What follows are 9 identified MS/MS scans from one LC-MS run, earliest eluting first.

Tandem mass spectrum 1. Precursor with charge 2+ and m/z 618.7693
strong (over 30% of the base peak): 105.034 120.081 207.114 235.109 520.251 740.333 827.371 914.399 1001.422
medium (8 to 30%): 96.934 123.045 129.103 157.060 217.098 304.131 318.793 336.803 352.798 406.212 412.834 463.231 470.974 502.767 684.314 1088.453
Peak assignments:
ion	m/z
y4	406.212
y5	463.231
y6	520.251
y8	740.333
y9	827.371
y10	914.399
y11	1001.422
y12	1088.453
b2	235.109
b2-18	217.098
b3-18	304.131
a2	207.114
immonium F	120.081
Ranking:
1) FSSSSGYGGGSSR isolated at M+1, 90%

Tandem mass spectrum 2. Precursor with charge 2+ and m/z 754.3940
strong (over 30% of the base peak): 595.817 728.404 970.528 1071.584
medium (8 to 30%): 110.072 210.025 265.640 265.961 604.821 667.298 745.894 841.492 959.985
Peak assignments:
ion	m/z
y6	728.404
y7	841.492
y8	970.528
y9	1071.584
y10(2+)	604.821
b6	667.298
y10-18(2+)	595.817
precursor-17(2+)	745.894
immonium H	110.072
Ranking:
1) VAEHTEIPLQNTR, 90%

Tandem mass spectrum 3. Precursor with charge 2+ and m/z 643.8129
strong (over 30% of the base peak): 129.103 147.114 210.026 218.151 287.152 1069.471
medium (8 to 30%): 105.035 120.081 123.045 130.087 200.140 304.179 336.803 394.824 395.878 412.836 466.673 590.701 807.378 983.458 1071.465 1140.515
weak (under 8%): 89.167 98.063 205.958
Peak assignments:
ion	m/z
y1	147.114
y2	218.151
y8	983.458
b2	304.179
b6	807.378
b8	1069.471
b9	1140.515
y1-18	129.103
y1-17	130.087
y2-18	200.140
b2-17	287.152
immonium F	120.081
Ranking:
1) FRPYNEFDAK, 90%

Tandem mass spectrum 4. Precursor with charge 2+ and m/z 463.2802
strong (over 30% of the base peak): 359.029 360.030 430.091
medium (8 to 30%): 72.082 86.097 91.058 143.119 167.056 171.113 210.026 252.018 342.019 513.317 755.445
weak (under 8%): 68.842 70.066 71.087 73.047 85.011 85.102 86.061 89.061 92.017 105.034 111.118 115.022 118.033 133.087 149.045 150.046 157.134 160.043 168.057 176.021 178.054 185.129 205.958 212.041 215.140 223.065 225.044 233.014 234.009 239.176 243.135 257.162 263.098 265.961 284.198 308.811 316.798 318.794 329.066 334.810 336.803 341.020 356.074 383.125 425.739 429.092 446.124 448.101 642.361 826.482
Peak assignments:
ion	m/z
y4	513.317
y4(2+)	257.162
y5	642.361
y6	755.445
y7	826.482
b2	171.113
b3	284.198
a2	143.119
immonium P	70.066
immonium V	72.082
immonium L/I	86.097
Ranking:
1) VALEPQLR, 85%

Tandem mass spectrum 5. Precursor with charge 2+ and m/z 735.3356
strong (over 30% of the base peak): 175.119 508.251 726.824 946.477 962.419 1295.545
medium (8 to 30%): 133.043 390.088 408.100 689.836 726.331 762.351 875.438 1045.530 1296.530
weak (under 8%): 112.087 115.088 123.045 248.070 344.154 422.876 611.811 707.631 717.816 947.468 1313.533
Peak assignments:
ion	m/z
y1	175.119
y4	508.251
b2	248.070
b3	408.100
b8	962.419
b11	1295.545
y3-17	344.154
y6-17	762.351
y7-17	875.438
y8-17	946.477
b3-18	390.088
a1	133.043
precursor-18(2+)	726.331
precursor-17(2+)	726.824
immonium R-17	112.087
Ranking:
1) C(cam)SC(cam)VAIRDFGER, 90%

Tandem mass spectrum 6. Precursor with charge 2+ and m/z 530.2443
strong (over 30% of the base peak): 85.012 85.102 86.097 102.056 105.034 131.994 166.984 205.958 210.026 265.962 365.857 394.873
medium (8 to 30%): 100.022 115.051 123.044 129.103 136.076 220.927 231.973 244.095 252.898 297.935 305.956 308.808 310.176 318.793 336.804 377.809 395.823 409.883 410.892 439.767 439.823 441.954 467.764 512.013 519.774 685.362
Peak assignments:
ion	m/z
y2	310.176
y5	685.362
b2	115.051
b3	244.095
y1-18	129.103
immonium E	102.056
immonium Y	136.076
Ranking:
1) GGEMFVEYK, 90%

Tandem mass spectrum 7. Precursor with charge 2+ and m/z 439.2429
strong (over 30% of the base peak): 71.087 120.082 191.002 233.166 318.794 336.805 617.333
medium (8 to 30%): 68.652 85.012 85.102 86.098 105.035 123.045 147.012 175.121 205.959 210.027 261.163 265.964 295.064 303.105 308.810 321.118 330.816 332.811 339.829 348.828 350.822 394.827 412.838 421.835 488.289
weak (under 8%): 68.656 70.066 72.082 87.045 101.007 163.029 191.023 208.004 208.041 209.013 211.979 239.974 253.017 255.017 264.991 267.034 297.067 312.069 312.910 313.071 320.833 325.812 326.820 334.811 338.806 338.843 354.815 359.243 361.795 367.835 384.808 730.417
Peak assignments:
ion	m/z
y1	175.121
y3	359.243
y4	488.289
y5	617.333
y6	730.417
b2	261.163
a2	233.166
immonium L/I	86.098
immonium F	120.082
Ranking:
1) FLEELAR, 98%

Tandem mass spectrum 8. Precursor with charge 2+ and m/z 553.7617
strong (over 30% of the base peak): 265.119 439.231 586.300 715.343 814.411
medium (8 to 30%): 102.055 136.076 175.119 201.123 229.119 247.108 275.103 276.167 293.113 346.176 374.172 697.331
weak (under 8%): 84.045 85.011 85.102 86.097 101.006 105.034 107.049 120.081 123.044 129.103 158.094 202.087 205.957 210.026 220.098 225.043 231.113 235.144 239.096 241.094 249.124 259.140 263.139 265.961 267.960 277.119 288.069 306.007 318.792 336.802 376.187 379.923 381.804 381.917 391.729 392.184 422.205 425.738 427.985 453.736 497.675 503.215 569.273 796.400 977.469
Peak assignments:
ion	m/z
y1	175.119
y2	276.167
y3	439.231
y4	586.300
y5	715.343
y6	814.411
y7	977.469
b2	293.113
b3	392.184
y1-17	158.094
y2-17	259.140
y3-17	422.205
y4-17	569.273
y5-18	697.331
y6-18	796.400
b2-18	275.103
b3-18	374.172
b4-18	503.215
a1	102.055
a2	265.119
int VE-28	201.123
int VE	229.119
int YV-28	235.144
int EF-28	249.124
int YV	263.139
int EF	277.119
int VEF	376.187
immonium E-18	84.045
immonium F	120.081
immonium Y	136.076
Ranking:
1) EYVEFYTR, 99%

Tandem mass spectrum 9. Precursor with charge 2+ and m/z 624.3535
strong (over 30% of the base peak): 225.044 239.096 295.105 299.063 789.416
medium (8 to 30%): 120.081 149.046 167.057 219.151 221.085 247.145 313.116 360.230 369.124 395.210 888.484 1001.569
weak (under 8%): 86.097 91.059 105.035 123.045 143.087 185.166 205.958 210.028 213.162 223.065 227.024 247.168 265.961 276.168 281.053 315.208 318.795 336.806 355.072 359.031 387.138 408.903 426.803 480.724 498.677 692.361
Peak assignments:
ion	m/z
y2	276.168
y6	692.361
y7	789.416
y7(2+)	395.210
y8	888.484
y9	1001.569
b2	247.145
b3	360.230
a2	219.151
immonium L/I	86.097
immonium F	120.081
Ranking:
1) FVIVPSTVETR, 99%

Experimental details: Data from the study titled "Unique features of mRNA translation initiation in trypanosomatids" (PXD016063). Species listed for the study: Leishmania tarentolae and Trypanosoma cruzi strain CL Brener. The study determines the cryo-EM structure of the 43S pre-initiation complex from Trypanosoma cruzi and compares features with mammals. Mass spectrometry identified the protein composition of purified initiation complexes, including a kinetoplastid-specific DDX60-like helicase. The protease here was trypsin. Run on Q Exactive.